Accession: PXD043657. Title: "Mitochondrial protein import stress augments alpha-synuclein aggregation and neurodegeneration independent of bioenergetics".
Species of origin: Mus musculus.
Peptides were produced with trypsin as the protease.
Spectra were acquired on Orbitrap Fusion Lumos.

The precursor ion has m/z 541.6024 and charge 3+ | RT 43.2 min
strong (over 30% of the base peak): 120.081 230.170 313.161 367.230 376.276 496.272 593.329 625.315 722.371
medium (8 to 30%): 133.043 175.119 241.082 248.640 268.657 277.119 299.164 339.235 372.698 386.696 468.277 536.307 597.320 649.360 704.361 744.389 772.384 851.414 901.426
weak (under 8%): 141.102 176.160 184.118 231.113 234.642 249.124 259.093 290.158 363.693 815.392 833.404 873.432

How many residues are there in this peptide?
A total of 9 residues.

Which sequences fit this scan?
(+229.16)-HEEFEEGC(+57.02)K(+229.16), 0.99

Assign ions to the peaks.
376.276 y1; 536.307 y2; 268.657 y2²⁺; 593.329 y3; 722.371 y4; 851.414 y5; 367.230 b1; 184.118 b1²⁺; 496.272 b2; 248.640 b2²⁺; 625.315 b3; 313.161 b3²⁺; 772.384 b4; 386.696 b4²⁺; 901.426 b5; 704.361 y4-H2O; 833.404 y5-H2O; 339.235 a1; 468.277 a2; 597.320 a3; 744.389 a4; 873.432 a5; 241.082 EE-H2O internal; 249.124 EF-CO internal; 259.093 EE internal; 277.119 EF internal; 120.081 imm F; 133.043 imm C(cam); 230.170 whole tag